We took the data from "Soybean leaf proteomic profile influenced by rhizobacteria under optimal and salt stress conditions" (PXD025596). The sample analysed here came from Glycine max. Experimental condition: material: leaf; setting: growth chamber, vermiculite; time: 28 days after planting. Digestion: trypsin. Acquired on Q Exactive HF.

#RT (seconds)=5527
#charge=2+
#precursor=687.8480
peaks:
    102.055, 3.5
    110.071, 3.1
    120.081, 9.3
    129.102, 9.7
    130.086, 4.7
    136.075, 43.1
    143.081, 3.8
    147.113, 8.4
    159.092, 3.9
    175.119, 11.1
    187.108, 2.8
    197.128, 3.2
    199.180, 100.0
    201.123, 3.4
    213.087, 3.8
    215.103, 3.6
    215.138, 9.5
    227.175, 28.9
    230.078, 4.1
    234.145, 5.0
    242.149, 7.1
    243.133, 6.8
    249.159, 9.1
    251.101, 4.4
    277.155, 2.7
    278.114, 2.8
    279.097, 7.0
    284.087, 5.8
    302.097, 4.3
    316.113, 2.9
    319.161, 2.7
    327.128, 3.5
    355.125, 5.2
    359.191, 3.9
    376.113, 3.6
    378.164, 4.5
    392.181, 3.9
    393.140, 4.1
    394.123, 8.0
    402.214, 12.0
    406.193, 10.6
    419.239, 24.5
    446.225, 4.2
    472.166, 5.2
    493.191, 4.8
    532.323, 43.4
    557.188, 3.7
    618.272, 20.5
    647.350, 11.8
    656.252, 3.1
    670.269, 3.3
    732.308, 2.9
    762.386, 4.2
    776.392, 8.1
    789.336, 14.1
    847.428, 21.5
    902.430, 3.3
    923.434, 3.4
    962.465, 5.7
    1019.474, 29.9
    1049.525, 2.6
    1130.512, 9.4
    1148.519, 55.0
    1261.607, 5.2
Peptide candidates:
  IIEGDAEDLPFR (very high)
Precursor error: -0.9 ppm; Share of listed intensity explained: 60%; Neutral mass: 1373.681 Da; Order not fixed by the main ion series: G4-D5, P10-F11
Matched peaks: Imm-E (102.055); Imm-F (120.081); y1 (175.119); a2 (199.180); internal-IE-28 (215.138); b2 (227.175); internal-IE (243.133); internal-EGD-18 (284.087); internal-EGD (302.097); internal-DAE (316.113); y3-17 (402.214); y3 (419.239); y4 (532.323); y5 (647.350); y6 (776.392); y7 (847.428); y9 (1019.474); y10-18 (1130.512); y10 (1148.519); y11 (1261.607)